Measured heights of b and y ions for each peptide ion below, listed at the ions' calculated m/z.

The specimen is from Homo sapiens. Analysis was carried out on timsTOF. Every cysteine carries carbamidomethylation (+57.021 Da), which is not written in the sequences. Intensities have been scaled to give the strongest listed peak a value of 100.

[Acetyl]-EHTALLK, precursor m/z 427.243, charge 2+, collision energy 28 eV
260.20 = 100.0 "y2", 309.12 = 39.0 "b2", 373.28 = 52.4 "y3", 410.17 = 35.4 "b3",
444.32 = 20.1 "y4", 481.20 = 56.1 "b4", 545.37 = 98.2 "y5", 594.29 = 40.8 "b5",
682.42 = 87.8 "y6", 707.37 = 22.6 "b6"

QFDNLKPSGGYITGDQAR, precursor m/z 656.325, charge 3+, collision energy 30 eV
374.21 = 75.4 "y3", 380.70 = 87.7 "y7++", 391.16 = 51.4 "b3", 489.24 = 33.5 "y4",
505.20 = 33.5 "b4", 522.76 = 79.9 "b10++", 546.26 = 100.0 "y5", 604.29 = 59.8 "b11++",
611.30 = 33.5 "y12++", 618.29 = 63.1 "b5", 647.31 = 72.6 "y6", 660.83 = 26.2 "b12++",
675.34 = 96.1 "y13++", 731.89 = 45.8 "y14++", 746.38 = 77.1 "b6", 760.39 = 40.8 "y7",
788.91 = 16.8 "y15++", 846.42 = 37.4 "y16++", 861.41 = 29.6 "b16++", 896.93 = 65.4 "b17++",
919.96 = 67.0 "y17++", 923.46 = 16.2 "y8", 930.47 = 72.6 "b8", 1044.51 = 14.5 "b10",
1124.53 = 17.9 "y11", 1207.57 = 25.7 "b11", 1221.59 = 27.9 "y12", 1320.66 = 25.7 "b12"

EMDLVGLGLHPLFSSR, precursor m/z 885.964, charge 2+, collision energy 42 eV
262.15 = 35.4 "y2", 349.18 = 50.2 "y3", 376.12 = 71.3 "b3", 489.20 = 27.7 "b4",
496.25 = 34.9 "y4", 588.27 = 61.0 "b5", 609.34 = 48.2 "y5", 645.29 = 39.5 "b6",
706.39 = 100.0 "y6", 758.38 = 17.4 "b7", 815.40 = 27.7 "b8", 843.45 = 28.2 "y7",
928.48 = 20.0 "b9", 956.53 = 54.9 "y8", 1013.55 = 33.3 "y9", 1065.54 = 16.4 "b10",
1126.64 = 33.3 "y10", 1183.66 = 20.0 "y11", 1282.73 = 32.8 "y12"

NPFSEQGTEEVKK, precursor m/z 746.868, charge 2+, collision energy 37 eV
275.21 = 36.8 "y2", 359.17 = 32.3 "b3", 374.28 = 35.3 "y3", 446.20 = 49.8 "b4",
503.32 = 31.2 "y4", 575.25 = 74.4 "b5", 632.36 = 28.6 "y5", 703.30 = 14.5 "b6",
733.41 = 23.4 "y6", 760.33 = 24.9 "b7", 790.43 = 23.4 "y7", 861.37 = 100.0 "b8",
918.49 = 36.4 "y8", 990.42 = 21.6 "b9", 1047.53 = 30.1 "y9", 1119.46 = 28.2 "b10",
1134.56 = 75.5 "y10", 1218.53 = 34.9 "b11", 1281.63 = 13.8 "y11"

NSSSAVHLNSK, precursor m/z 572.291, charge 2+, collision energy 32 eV
234.14 = 24.9 "y2", 289.11 = 90.9 "b3", 348.19 = 50.9 "y3", 461.27 = 70.3 "y4",
546.25 = 23.6 "b6", 598.33 = 44.2 "y5", 683.31 = 100.0 "b7", 697.40 = 41.8 "y6",
768.44 = 34.5 "y7", 796.39 = 40.6 "b8", 855.47 = 43.6 "y8", 910.44 = 29.1 "b9",
942.50 = 40.6 "y9", 1029.53 = 18.8 "y10"

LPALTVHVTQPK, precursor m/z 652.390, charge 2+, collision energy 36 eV
211.14 = 100.0 "b2", 244.17 = 71.9 "y2", 282.18 = 21.6 "b3", 395.27 = 22.8 "b4",
473.27 = 12.3 "y4", 496.31 = 39.2 "b5", 572.34 = 42.1 "y5", 595.38 = 39.8 "b6",
709.40 = 56.2 "y6", 732.44 = 39.2 "b7", 808.47 = 27.5 "y7", 831.51 = 27.5 "b8",
909.52 = 44.4 "y8", 932.56 = 58.5 "b9", 1022.60 = 24.0 "y9", 1060.61 = 17.0 "b10",
1093.64 = 36.3 "y10", 1190.69 = 33.3 "y11"

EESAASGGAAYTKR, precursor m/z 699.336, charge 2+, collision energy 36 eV
346.12 = 45.3 "b3", 404.26 = 81.0 "y3", 488.20 = 50.3 "b5", 567.32 = 23.4 "y4",
575.23 = 31.4 "b6", 632.25 = 34.3 "b7", 638.36 = 68.6 "y5", 709.40 = 40.9 "y6",
766.42 = 67.9 "y7", 823.44 = 70.1 "y8", 910.47 = 100.0 "y9", 981.51 = 33.6 "y10",
1052.55 = 30.7 "y11", 1139.58 = 53.3 "y12"

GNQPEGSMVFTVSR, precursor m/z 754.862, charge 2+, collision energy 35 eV
262.15 = 41.8 "y2", 300.13 = 31.3 "b3", 361.22 = 34.2 "y3", 397.18 = 27.5 "b4",
462.27 = 27.5 "y4", 526.23 = 53.7 "b5", 583.25 = 30.0 "b6", 609.34 = 33.9 "y5",
670.28 = 17.9 "b7", 708.40 = 19.8 "y6", 801.32 = 25.2 "b8", 839.44 = 16.3 "y7",
900.39 = 14.1 "b9", 926.48 = 36.1 "y8", 983.50 = 32.6 "y9", 1047.46 = 11.2 "b10",
1112.54 = 26.8 "y10", 1148.50 = 30.7 "b11", 1209.59 = 100.0 "y11", 1337.65 = 20.8 "y12"

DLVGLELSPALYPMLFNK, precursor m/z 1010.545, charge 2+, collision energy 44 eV
229.12 = 78.9 "b2", 385.21 = 46.1 "b4", 498.29 = 48.1 "b5", 521.31 = 29.8 "y4",
627.33 = 98.1 "b6", 652.35 = 49.0 "y5", 740.42 = 92.3 "b7", 749.40 = 100.0 "y6",
827.45 = 47.1 "b8", 912.46 = 51.0 "y7", 1025.55 = 61.5 "y8", 1108.62 = 82.7 "b11",
1193.64 = 40.4 "y10", 1271.69 = 77.9 "b12", 1280.67 = 60.6 "y11", 1393.75 = 37.5 "y12",
1522.80 = 33.6 "y13"

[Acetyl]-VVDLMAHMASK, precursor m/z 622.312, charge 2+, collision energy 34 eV
241.15 = 32.2 "b2", 305.18 = 16.7 "y3", 356.18 = 68.9 "b3", 436.22 = 28.1 "y4",
469.27 = 24.1 "b4", 573.28 = 77.6 "y5", 600.31 = 26.1 "b5", 644.32 = 13.8 "y6",
671.34 = 44.5 "b6", 775.36 = 32.5 "y7", 808.40 = 15.8 "b7", 888.44 = 58.3 "y8",
1003.47 = 100.0 "y9", 1010.48 = 24.7 "b9", 1097.51 = 35.4 "b10", 1102.54 = 18.1 "y10"

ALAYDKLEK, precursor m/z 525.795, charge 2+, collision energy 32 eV
256.17 = 38.4 "b3", 276.16 = 38.8 "y2", 389.24 = 50.5 "y3", 517.33 = 21.4 "y4",
632.36 = 75.7 "y5", 662.35 = 34.5 "b6", 795.42 = 54.8 "y6", 866.46 = 100.0 "y7",
904.48 = 29.6 "b8", 979.55 = 43.7 "y8"

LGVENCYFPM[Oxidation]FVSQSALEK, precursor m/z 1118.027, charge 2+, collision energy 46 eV
270.18 = 81.4 "b3", 389.24 = 94.7 "y3", 513.27 = 42.5 "b5", 547.31 = 44.2 "y5",
673.30 = 100.0 "b6", 675.37 = 98.2 "y6", 762.40 = 39.8 "y7", 836.36 = 61.1 "b7",
861.47 = 53.1 "y8", 983.43 = 40.7 "b8", 1080.48 = 73.4 "b9", 1155.57 = 49.6 "y10",
1252.62 = 79.6 "y11", 1399.69 = 55.8 "y12", 1562.76 = 41.6 "y13"